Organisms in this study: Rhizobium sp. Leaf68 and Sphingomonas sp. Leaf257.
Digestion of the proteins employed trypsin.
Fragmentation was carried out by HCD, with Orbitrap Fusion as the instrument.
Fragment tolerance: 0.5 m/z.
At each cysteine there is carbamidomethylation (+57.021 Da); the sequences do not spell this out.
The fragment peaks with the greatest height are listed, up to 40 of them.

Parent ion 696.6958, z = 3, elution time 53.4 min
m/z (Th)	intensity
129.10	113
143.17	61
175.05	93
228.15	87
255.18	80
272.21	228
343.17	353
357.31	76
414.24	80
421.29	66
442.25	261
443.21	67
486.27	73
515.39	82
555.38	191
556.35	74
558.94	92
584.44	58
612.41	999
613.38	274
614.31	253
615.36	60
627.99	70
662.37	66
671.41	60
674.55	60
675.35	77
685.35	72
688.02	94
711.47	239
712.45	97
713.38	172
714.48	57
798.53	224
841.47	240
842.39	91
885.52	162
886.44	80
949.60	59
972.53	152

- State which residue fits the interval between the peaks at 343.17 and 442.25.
  Subtraction gives 99.08, which matches the residue mass of valine (V) (99.07).

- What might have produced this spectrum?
  KVADAEVQMGSSSSVGLVAPR (almost certain, 99%)

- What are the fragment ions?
  175.05 [y1] | 272.21 [y2] | 343.17 [y3] | 442.25 [y4] | 555.38 [y5] | 612.41 [y6] | 711.47 [y7] | 798.53 [y8] | 885.52 [y9] | 228.15 [b2] | 414.24 [b4] | 713.38 [b7] | 357.31 [b7++] | 841.47 [b8] | 421.29 [b8++] | 515.39 [b10++] | 255.18 [y2-NH3] | 685.35 [a7] | 558.94 [y12++ or b11++] | 972.53 [b9 or y10] | 556.35 [y5 isotope] | 613.38 [y6 isotope] | 712.45 [y7 isotope] | 714.48 [b7 isotope] | 842.39 [b8 isotope] | 886.44 [y9 isotope]

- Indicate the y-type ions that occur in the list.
  y1, y2, y3, y4, y5, y6, y7, y8 and y9.

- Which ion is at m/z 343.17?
  That's y3 at m/z 343.17, in other words the last 3 residues (APR), charge 1+.

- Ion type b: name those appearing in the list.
  b2, b4, b7, b8 and b10.

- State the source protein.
  serine-type D-Ala-D-Ala carboxypeptidase (HKX05_07025, A0A7Y7UQT7, Sphingomonas sanguinis), residues 295 to 315; number of other genes with the same peptide: 3.